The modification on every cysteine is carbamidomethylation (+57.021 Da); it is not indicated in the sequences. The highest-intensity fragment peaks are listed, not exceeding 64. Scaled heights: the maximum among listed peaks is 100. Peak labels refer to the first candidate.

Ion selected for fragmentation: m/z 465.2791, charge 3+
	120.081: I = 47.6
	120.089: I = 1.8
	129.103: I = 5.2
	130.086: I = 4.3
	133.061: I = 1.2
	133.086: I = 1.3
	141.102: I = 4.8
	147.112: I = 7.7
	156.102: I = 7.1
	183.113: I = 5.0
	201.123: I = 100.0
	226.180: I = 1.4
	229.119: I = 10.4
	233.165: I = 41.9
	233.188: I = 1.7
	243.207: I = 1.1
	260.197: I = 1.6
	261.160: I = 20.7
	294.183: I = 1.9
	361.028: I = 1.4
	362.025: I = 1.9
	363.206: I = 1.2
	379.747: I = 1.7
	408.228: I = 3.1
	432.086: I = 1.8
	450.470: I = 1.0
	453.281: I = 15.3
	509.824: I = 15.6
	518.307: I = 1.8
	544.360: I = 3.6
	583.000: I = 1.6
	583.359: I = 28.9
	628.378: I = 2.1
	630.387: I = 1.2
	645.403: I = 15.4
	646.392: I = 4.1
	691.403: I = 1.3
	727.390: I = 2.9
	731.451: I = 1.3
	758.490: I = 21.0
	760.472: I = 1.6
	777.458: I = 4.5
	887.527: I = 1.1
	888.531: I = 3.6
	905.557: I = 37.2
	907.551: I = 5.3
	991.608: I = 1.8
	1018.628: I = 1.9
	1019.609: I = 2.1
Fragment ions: 201.123 (a2+) | 120.081 (F immonium) | 233.165 (int(IF-CO)) | 905.557 (y7+) | 583.359 (y9++) | 758.490 (y6+) | 261.160 (int(IF)) | 509.824 (y8++) | 645.403 (y5+) | 453.281 (y7++) | 229.119 (b2+) | 147.112 (y1+) | 129.103 (y1-H2O+) | 130.086 (y1-NH3+) | 888.531 (y7-NH3+) | 544.360 (y4+) | 408.228 (int(FLF)) | 628.378 (y5-NH3+) | 518.307 (int(FITR)) | 379.747 (y6++) | 260.197 (y2+)
Suggested sequence: DIFLFITRQLK, probability 0.99
Chemical formula: C67H108N16O16 | Theoretical neutral mass: 1392.8129 Da | Error: +1.8 ppm | Cleavages seen: 8 of 10 | Protein match: Sister chromatid cohesion protein PDS5 homolog A (PDS5A, Q29RF7) | Location: 115-125 | Measured neutral mass: 1392.815 Da

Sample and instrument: Species of origin: Homo sapiens. Sample conditions: strain: U2OS; treatment: hydroxyurea; time: 2 h; extract: His10-SUMO-2 conjugate purification (denaturing). Protease for the digest: trypsin. Precursors were fragmented using HCD.